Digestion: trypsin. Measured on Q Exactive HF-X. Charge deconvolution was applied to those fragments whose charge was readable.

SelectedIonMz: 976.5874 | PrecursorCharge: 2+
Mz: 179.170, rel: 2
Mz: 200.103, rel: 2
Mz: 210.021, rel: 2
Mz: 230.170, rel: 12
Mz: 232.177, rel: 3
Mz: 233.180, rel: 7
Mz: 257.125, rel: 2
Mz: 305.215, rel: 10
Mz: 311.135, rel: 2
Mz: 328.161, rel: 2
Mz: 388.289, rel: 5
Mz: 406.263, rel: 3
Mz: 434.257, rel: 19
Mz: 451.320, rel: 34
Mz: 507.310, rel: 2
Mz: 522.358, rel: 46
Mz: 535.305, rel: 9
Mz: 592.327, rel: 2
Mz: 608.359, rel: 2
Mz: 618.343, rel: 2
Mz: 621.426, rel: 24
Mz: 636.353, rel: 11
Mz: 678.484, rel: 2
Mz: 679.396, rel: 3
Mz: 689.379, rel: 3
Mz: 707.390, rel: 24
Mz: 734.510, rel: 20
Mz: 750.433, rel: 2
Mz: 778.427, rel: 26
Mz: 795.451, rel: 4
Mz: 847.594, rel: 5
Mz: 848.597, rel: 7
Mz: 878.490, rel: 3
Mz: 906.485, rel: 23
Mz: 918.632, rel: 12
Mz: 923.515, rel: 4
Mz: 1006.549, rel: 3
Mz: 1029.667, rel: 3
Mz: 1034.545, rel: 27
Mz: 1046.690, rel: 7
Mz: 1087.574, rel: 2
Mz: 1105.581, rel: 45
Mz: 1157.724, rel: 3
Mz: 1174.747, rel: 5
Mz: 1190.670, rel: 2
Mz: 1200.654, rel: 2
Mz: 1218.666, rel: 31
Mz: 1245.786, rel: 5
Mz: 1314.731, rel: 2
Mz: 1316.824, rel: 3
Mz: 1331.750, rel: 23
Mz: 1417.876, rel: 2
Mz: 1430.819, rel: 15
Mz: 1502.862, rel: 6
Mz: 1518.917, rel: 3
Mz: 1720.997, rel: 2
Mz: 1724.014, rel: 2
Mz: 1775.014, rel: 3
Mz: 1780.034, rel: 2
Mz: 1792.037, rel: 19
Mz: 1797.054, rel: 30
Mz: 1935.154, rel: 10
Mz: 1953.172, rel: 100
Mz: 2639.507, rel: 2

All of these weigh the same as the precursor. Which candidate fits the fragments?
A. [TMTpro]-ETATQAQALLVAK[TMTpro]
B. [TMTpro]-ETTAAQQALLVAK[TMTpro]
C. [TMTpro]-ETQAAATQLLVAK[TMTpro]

Which one? B, [TMTpro]-ETTAAQQALLVAK[TMTpro].

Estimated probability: 0.99
Peaks accounted for: 522.358 is y2 | 1105.581 is b8 | 451.320 is y1 | 1218.666 is b9 | 1034.545 is b7 | 778.427 is b5 | 707.390 is b4 | 621.426 is y3 | 1331.750 is b10 | 906.485 is b6 | 734.510 is y4 | 434.257 is b1 | 1430.819 is b11 | 918.632 is y6 | 636.353 is b3 | 305.215 is intact tag | 535.305 is b2 | 1046.690 is y7 | 847.594 is y5 | 1174.747 is y8 | 1245.786 is y9 | 1518.917 is y12 | 878.490 is a6 | 679.396 is a4 | 406.263 is a1 | 1316.824 is y10 | 1006.549 is a7 | 1157.724 is y8-NH3 | 689.379 is b4-H2O | 1029.667 is y7-NH3 | 1190.670 is a9 | 618.343 is b3-H2O | 750.433 is a5 | 1314.731 is b10-NH3 | 1417.876 is y11 | 507.310 is a2 | 200.103 is internal AQ | 1087.574 is b8-H2O | 1200.654 is b9-H2O | 257.125 is internal QQ | 608.359 is a3 | 328.161 is internal AQQ